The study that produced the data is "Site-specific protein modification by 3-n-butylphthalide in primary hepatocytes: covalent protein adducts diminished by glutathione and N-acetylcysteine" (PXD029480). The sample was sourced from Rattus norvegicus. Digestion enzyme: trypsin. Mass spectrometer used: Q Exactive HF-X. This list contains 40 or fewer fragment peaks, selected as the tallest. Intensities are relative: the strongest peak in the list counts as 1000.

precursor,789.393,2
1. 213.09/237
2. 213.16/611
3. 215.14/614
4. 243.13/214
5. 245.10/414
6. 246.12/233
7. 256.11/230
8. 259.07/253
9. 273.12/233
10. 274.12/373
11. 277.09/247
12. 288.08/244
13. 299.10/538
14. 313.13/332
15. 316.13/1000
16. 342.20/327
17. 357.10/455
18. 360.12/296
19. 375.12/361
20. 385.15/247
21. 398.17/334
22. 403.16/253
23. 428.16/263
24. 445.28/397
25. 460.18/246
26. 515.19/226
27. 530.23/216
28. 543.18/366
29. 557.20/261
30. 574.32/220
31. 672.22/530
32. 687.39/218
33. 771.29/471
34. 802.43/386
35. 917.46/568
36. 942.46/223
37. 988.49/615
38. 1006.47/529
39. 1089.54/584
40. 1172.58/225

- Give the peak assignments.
  213.16 b2; 342.20 b3; 445.28 y4; 574.32 y5; 687.39 y6; 802.43 y7; 917.46 y8; 988.49 y9; 1089.54 y10; 1172.58 y11-64

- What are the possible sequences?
  VLEM(ox)TADDLENALK
Match confidence: 99%